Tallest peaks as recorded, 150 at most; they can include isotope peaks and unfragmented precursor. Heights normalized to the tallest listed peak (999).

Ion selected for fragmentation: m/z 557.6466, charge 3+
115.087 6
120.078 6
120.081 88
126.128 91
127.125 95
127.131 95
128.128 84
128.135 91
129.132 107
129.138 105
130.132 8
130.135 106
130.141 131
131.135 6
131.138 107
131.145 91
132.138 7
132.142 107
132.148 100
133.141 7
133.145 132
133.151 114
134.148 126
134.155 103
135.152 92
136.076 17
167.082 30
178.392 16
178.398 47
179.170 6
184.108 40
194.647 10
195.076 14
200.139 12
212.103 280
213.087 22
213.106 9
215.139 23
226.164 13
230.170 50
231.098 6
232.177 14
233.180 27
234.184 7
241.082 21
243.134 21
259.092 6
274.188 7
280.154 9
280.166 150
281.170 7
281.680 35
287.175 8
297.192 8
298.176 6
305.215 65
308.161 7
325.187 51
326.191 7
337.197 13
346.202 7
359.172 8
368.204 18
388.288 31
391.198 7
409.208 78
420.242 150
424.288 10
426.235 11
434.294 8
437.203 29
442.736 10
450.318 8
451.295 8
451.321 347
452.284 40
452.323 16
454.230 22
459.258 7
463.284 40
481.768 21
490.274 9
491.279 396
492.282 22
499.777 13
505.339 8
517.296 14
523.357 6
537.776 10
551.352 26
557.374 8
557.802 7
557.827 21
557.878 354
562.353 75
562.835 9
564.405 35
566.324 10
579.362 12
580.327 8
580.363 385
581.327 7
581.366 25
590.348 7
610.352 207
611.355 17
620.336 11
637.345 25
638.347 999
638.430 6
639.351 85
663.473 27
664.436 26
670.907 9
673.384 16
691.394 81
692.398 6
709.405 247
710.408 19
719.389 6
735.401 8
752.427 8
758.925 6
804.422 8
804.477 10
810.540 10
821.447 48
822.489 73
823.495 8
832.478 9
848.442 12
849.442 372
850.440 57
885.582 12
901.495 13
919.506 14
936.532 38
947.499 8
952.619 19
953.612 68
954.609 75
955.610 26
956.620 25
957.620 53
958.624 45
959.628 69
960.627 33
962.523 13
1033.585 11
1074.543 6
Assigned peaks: 451.321 -> y1 +K(tmtpro), 226.164 -> y1^2, 580.363 -> y2 +E, 709.405 -> y3 +E, 822.489 -> y4 +L, 936.532 -> y5 +N, 1033.585 -> y6 +P, 517.296 -> y6^2, 420.242 -> b1 +(tmtpro)-D, 491.279 -> b2 +A, 638.347 -> b3 +F, 735.401 -> b4 +P, 849.442 -> b5 +N, 962.523 -> b6 +L, 434.294 -> y1-NH3, 562.353 -> y2-H2O, 281.680 -> y2-H2O^2, 691.394 -> y3-H2O, 346.202 -> y3-H2O^2, 804.477 -> y4-H2O, 919.506 -> y5-NH3, 620.336 -> b3-H2O, 1074.543 -> b7-NH3, 463.284 -> a2, 610.352 -> a3, 821.447 -> a5, 184.108 -> PN-CO internal, 212.103 -> PN internal, 215.139 -> LE-CO internal, 231.098 -> EE-CO internal, 241.082 -> EE-H2O internal, 243.134 -> LE internal, 259.092 -> EE internal, 325.187 -> PNL internal, 359.172 -> FPN internal, 454.230 -> PNLE internal, 120.081 -> Imm-F, 305.215 -> whole tag, 126.128 -> tag reporter, 127.125 -> tag reporter, 127.131 -> tag reporter, 128.128 -> tag reporter, 128.135 -> tag reporter, 129.132 -> tag reporter, 129.138 -> tag reporter, 130.132 -> tag reporter, 130.135 -> tag reporter, 130.141 -> tag reporter, 131.135 -> tag reporter, 131.138 -> tag reporter, 131.145 -> tag reporter, 132.138 -> tag reporter, 132.142 -> tag reporter, 132.148 -> tag reporter, 133.141 -> tag reporter, 133.145 -> tag reporter, 133.151 -> tag reporter, 134.148 -> tag reporter, 134.155 -> tag reporter, 135.152 -> tag reporter, 213.106 -> PN internal isotope, 326.191 -> PNL internal isotope, 452.323 -> y1 isotope, 492.282 -> b2 isotope, 581.366 -> y2 isotope, 611.355 -> a3 isotope, 639.351 -> b3 isotope, 692.398 -> y3-H2O isotope, 710.408 -> y3 isotope, 823.495 -> y4 isotope, 850.440 -> b5 isotope
Best hit: (tmtpro)-DAFPNLEEK(tmtpro)
Posterior probability: 0.99
Competing matches: none found
Mods: a TMTpro tag on the N-terminus and a TMTpro tag on K9; Monoisotopic mass: 1669.9172 Da; Error: +0.4 ppm; Intensity explained: 77%; Protein: Ubiquitin-binding protein CUE5 (CUE5, Q08412); Residues: 107-115; Residues the ladder does not order: none

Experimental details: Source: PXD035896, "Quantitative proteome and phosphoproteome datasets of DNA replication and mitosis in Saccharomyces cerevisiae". Material from Saccharomyces cerevisiae was analysed. Sample conditions: strain: W303; material: cells; genotype: wild type; medium: YEPD (yeast extract, peptone, glucose); method: TMT isobaric labelling. The digesting enzyme was trypsin. Precursors were fragmented using HCD.